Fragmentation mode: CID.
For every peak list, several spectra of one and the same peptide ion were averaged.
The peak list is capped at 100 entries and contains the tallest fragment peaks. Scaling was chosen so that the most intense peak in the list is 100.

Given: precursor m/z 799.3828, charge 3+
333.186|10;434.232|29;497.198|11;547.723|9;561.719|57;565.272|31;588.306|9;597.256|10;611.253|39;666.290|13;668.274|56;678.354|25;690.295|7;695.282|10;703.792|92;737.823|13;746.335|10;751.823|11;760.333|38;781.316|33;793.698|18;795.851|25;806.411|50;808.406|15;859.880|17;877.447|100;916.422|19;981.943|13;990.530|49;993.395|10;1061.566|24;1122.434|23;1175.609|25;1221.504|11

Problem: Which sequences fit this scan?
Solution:
  YHHEVDPDEVNALAQLMTWK: 0.99

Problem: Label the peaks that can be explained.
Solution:
333.19	y2
434.23	y3
497.20	b8++
561.72	b9++
565.27	y4
588.31	y10++
611.25	b10++
666.29	b5
668.27	b11++
678.35	y5
695.28	b12-NH3++
703.79	b12++
751.82	b13-NH3++
760.33	b13++
781.32	b6
793.70	p-NH3+++
795.85	b14++
806.41	y6
808.41	y14++
859.88	b15++
877.45	y7
916.42	b16++
981.94	b17++
990.53	y8
993.40	b8
1061.57	y9
1122.43	b9
1175.61	y10
1221.50	b10

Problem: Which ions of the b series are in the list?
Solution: b5, b6, b8, b9, b10, b11, b12, b13, b14, b15, b16 and b17.

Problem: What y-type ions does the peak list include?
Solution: y2, y3, y4, y5, y6, y7, y8, y9, y10 and y14.

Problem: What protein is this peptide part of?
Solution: Glutamate dehydrogenase (GDH1, Q43260), residues 71 to 90.